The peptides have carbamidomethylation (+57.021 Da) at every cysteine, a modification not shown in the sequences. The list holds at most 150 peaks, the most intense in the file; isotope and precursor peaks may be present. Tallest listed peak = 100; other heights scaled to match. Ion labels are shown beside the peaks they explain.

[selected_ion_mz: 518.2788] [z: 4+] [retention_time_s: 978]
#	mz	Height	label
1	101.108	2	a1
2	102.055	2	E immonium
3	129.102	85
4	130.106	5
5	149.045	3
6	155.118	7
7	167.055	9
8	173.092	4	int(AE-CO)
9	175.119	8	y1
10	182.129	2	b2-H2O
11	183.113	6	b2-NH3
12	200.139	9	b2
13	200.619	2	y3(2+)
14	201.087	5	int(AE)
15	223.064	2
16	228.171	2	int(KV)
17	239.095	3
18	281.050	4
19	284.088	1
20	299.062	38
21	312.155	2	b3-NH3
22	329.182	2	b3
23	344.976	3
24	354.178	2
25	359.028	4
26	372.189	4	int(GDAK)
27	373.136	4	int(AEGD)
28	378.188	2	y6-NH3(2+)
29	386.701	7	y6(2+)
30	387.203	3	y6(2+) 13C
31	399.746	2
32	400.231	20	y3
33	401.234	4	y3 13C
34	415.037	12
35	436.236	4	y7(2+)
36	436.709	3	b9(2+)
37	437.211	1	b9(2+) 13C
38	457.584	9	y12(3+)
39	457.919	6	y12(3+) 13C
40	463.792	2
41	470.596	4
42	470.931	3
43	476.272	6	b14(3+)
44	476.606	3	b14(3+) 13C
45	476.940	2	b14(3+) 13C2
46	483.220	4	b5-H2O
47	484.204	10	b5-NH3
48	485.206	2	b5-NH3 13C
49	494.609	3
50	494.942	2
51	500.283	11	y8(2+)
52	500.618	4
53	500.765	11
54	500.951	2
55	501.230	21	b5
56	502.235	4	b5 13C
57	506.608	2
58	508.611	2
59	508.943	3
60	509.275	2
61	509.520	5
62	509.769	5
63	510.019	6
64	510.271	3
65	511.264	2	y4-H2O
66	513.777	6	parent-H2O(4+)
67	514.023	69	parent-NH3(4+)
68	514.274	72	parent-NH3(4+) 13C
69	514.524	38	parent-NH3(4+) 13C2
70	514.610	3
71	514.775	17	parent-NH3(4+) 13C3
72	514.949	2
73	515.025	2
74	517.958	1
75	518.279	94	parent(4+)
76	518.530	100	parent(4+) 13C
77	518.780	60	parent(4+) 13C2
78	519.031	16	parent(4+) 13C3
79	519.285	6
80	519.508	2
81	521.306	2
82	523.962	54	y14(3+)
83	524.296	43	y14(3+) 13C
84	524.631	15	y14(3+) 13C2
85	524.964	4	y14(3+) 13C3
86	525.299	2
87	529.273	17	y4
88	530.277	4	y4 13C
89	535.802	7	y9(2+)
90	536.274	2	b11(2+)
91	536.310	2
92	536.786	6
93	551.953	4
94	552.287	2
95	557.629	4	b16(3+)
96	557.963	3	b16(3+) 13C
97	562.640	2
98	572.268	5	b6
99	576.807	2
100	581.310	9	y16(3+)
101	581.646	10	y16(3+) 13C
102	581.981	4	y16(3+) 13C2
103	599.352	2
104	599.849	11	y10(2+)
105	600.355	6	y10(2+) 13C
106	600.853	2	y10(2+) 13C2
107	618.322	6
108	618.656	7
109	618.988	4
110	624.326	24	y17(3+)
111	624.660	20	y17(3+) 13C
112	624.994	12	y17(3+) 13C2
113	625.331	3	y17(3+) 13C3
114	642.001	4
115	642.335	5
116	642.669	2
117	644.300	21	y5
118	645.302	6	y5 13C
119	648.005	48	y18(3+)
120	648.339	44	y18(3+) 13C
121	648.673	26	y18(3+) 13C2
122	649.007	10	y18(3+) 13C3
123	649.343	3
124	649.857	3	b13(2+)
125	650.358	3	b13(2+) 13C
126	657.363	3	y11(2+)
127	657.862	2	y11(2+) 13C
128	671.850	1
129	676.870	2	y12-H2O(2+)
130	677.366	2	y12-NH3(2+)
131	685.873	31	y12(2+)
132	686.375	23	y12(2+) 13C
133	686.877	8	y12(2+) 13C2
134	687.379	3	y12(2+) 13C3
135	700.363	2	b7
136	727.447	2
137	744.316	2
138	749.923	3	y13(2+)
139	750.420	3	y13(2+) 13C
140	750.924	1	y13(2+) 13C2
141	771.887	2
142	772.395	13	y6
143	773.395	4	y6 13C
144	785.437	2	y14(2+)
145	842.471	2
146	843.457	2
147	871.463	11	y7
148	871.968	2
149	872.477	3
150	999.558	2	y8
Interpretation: KAEGDAKGDKAKVKDEPQR
Probability correct: 0.99
Not ruled out: none
PTMs: none; Chemical formula: C86H148N28O31; Calculated monoisotopic mass: 2069.0865 Da; Precursor mass error: -0.2 ppm; Cleavages seen: 16 of 18; Neutral mass: 2069.086 Da; Order not fixed by the main ion series: G4-D5, P17-Q18

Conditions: Species: Homo sapiens. The sample: strain: K562; material: nuclear fraction; extract: total protein; method: nanoLC-MS/MS Q Exactive Plus, data-dependent. Digestion of the proteins employed trypsin. The fragments were produced by HCD.